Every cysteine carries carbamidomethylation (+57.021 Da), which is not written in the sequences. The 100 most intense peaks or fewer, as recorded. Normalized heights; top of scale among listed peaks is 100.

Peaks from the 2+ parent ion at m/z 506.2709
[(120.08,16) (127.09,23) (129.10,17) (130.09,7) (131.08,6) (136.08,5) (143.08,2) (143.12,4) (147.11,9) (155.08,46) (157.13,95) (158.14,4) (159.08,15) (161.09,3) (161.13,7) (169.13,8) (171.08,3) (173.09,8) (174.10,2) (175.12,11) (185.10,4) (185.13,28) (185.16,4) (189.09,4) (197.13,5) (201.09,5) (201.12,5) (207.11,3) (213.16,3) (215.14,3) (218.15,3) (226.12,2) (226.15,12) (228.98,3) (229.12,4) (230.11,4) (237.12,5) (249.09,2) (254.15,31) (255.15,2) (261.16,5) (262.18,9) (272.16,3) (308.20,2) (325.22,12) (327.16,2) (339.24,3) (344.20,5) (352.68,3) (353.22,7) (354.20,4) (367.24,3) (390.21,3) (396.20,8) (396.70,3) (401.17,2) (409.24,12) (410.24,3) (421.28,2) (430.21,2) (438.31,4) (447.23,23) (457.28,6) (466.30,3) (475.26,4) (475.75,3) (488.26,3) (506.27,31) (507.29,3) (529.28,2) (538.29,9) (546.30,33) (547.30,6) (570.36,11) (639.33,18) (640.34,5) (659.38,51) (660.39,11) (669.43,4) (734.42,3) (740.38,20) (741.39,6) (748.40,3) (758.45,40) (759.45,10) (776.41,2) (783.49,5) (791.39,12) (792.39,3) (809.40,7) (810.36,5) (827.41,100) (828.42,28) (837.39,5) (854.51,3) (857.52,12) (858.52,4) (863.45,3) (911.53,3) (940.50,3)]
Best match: unassigned

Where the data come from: Peptides were generated by digestion with trypsin. The spectra come from Orbitrap Exploris 480, and fragmentation was by HCD.